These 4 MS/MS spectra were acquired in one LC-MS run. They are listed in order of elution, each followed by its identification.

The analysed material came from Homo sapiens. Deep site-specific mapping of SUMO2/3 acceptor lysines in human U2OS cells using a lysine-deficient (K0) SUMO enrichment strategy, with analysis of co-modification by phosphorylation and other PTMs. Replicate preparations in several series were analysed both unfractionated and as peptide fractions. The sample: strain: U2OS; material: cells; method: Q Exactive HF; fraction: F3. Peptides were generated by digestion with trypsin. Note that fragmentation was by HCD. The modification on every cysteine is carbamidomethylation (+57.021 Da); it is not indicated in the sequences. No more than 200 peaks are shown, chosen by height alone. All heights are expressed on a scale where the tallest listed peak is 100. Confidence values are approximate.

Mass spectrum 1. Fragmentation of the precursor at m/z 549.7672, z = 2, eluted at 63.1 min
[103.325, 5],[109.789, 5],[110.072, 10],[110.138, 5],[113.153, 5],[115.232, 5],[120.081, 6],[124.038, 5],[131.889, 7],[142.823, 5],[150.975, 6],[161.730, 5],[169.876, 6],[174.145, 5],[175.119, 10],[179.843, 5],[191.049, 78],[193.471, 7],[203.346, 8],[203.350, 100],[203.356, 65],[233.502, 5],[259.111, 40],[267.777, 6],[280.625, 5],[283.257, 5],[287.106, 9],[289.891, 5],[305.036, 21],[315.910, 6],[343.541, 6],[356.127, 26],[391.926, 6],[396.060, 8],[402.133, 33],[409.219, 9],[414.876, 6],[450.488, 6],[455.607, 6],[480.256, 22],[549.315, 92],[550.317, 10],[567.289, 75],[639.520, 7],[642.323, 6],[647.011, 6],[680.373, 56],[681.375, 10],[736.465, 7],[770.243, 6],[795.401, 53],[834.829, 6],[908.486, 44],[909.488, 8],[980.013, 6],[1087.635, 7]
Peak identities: y1 175.119; y3 409.219; y4 480.256; y5 567.289; y6 680.373; y7 795.401; y8 908.486; b1 191.049; Imm-F 120.081; y6+i 681.375; y8+i 909.488
Top candidate: [Carbamyl]-M[Oxidation]IDLSAFSR
Confidence: secure, 99%
Calculated mass: 1097.5175 Da
Species: Homo sapiens

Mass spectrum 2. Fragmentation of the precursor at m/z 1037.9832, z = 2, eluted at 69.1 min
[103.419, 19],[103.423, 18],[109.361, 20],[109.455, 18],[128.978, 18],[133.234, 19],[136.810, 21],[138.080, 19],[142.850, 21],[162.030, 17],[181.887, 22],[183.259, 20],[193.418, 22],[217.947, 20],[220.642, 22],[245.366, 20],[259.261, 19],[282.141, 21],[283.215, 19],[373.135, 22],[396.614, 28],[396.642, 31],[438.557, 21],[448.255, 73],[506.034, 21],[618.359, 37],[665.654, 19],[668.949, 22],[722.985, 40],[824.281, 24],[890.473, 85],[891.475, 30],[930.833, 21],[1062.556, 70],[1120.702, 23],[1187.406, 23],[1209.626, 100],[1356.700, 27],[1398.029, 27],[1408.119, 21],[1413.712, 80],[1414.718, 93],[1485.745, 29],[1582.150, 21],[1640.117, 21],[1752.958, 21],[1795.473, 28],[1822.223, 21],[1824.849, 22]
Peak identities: y4 448.255; y6 618.359; y9 890.473; y11 1062.556; y12 1209.626; y13 1356.700; y14 1413.712; b3 373.135; y9+i 891.475; y14+i 1414.718
Top candidate: DQEM[Oxidation]AAGFFTAGSQGLGPFK
Confidence: probable, 90%
Calculated mass: 2073.9466 Da
Species: Homo sapiens

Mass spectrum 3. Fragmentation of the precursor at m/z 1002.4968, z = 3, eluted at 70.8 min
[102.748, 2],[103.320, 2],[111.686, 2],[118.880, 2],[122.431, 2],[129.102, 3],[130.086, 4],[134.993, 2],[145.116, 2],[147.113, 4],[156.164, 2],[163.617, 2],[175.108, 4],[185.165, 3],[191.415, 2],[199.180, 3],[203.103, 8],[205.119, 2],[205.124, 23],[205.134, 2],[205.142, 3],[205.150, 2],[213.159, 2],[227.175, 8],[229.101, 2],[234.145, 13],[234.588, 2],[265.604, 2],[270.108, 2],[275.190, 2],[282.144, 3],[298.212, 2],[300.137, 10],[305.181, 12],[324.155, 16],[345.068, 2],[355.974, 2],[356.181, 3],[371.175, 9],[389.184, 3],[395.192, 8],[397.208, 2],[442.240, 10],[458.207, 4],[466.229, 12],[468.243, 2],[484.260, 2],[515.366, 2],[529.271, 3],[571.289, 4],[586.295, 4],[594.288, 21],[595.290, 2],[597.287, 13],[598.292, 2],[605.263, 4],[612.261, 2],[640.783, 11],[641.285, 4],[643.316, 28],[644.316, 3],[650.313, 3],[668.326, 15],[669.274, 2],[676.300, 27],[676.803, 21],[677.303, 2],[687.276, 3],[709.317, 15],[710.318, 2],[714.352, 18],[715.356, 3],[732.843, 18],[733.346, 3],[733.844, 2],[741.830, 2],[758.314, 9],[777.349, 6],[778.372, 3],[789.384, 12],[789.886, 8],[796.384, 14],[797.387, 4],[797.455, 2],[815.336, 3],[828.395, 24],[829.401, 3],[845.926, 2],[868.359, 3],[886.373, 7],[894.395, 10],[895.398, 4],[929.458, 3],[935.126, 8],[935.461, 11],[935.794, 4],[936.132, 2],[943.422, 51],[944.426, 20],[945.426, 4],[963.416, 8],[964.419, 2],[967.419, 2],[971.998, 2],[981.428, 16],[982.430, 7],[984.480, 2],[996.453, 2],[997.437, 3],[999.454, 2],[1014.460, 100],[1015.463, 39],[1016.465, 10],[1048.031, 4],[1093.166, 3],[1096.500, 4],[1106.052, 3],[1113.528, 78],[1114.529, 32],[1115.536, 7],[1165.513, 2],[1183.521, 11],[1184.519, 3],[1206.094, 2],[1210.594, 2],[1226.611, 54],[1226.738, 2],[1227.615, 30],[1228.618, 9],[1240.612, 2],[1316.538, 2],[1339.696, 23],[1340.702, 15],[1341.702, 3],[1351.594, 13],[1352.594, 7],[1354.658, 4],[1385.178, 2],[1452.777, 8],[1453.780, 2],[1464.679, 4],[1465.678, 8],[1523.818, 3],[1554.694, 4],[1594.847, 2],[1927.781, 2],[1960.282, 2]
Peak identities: y1 147.113; y2 234.145; y3 305.181; y4 442.240; y5 529.271; y6 586.295; y7 643.316; y8 714.352; y9 828.395; y10 943.422; y11 1014.460; y12 1113.528; y13 1226.611; y14 1339.696; y15 1452.777; y16 1523.818; y17 1594.847; y22(2+) 1048.031; y26(2+) 1240.612; y29(3+) 935.126; b2 203.103; b4 397.208; b6 597.287; b7 668.326; b8 796.384; b12 1183.521; y1-H2O 129.102; y1-NH3 130.086; y11-H2O 996.453; y11-NH3 997.437; b3-H2O 282.144; b7-H2O 650.313; b8-H2O 778.372; b12-H2O 1165.513; a2 175.108; LV-CO internal 185.165; LI-CO internal 199.180; LV internal 213.159; LI internal 227.175; PM internal 229.101; ALI internal 298.212; PMA internal 300.137; PPE internal 324.155; PMAA internal 371.175; PPEA internal 395.192; PPEAA internal 466.229; PMAAL internal 484.260; PPEAAQ internal 594.288; PEAAQN[Deamidated] internal 612.261; PPEAAQ internal+i 595.290; b6+i 598.292; y7+i 644.316; y8+i 715.356; b8+i 797.387; y9+i 829.401; y29(3+)+i 935.461; y29(3+)+2i 935.794; y29(3+)+3i 936.132; y10+i 944.426; y10+2i 945.426; y11+i 1015.463; y11+2i 1016.465; y12+i 1114.529; y12+2i 1115.536; b12+i 1184.519; y13+i 1227.615; y13+2i 1228.618; y14+i 1340.702; y14+2i 1341.702; y15+i 1453.780
Top candidate: TTPPEAAQN[Deamidated]GQSPMAALILVADNAGGSHASK
Confidence: secure, 98%
Calculated mass: 3004.4560 Da
Species: Homo sapiens

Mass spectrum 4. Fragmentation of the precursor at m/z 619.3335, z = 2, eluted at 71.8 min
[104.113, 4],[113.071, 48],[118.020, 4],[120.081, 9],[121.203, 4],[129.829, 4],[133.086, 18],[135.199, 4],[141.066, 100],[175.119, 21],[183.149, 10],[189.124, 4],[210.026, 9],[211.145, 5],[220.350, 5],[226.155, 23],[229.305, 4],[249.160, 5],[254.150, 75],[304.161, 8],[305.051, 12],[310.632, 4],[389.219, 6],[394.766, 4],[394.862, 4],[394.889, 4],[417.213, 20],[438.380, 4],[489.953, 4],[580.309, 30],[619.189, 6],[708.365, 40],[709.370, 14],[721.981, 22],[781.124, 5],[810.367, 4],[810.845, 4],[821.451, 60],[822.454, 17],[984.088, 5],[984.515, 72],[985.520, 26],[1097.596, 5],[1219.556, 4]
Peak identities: y1 175.119; y2 304.161; y4 580.309; y5 708.365; y6 821.451; y7 984.515; y8 1097.596; b1 141.066; b2 254.150; b3 417.213; a1 113.071; a2 226.155; a3 389.219; y5+i 709.370; y6+i 822.454; y7+i 985.520
Top candidate: [Carbamyl]-PLYLQYLER
Confidence: secure, 99%
Calculated mass: 1236.6503 Da
Species: Homo sapiens